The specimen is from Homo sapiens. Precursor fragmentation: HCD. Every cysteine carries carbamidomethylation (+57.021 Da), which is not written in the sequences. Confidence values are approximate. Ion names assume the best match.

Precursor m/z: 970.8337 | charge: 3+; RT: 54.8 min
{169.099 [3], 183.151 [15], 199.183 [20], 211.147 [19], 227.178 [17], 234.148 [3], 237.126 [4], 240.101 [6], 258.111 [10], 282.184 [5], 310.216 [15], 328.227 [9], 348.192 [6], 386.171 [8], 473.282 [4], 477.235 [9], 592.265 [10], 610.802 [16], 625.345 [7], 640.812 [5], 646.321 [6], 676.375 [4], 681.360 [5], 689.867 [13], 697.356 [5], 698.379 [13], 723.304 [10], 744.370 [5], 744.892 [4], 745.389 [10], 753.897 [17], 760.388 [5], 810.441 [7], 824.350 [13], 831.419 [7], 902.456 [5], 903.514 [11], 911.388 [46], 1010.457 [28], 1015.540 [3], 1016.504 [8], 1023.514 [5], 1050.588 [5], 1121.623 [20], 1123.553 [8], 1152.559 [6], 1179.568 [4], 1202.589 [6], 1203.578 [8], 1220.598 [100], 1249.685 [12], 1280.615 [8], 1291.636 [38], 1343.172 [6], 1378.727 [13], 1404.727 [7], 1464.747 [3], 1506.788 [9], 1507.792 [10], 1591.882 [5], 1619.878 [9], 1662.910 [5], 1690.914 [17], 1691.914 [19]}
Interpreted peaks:
1220.598 → y11
911.388 → y8
1291.636 → y12
1010.457 → y9
211.147 → int. PL
1691.914 → b15 isotope
753.897 → b13²⁺
1690.914 → b15
610.802 → y11²⁺
183.151 → int. PL-CO
310.216 → int. PLV
689.867 → b12²⁺
1378.727 → b12
824.350 → y7
1249.685 → b11
258.111 → int. EQ
723.304 → y6
592.265 → y5
1507.792 → b13 isotope
745.389 → b13-NH3²⁺
1506.788 → b13
1619.878 → b14
477.235 → y4
1123.553 → y10
1203.578 → y11-NH3
1404.727 → y13
625.345 → b11²⁺
831.419 → y15²⁺
810.441 → b14²⁺
348.192 → y3
646.321 → y12²⁺
1202.589 → y11-H2O
240.101 → int. EQ-H2O
282.184 → int. IAP
681.360 → b12-NH3²⁺
744.892 → b13-H2O²⁺
234.148 → y2
169.099 → int. AP
Top hit: MIKSSVKKFAQ(+0.98)EQIAPLVSTMDENSK
ID confidence: 60%
Not ruled out: MIKSSVKKFAQEQ(+0.98)IAPLVSTMDENSK - 25%
The peaks do not settle the modification site.
Species: Homo sapiens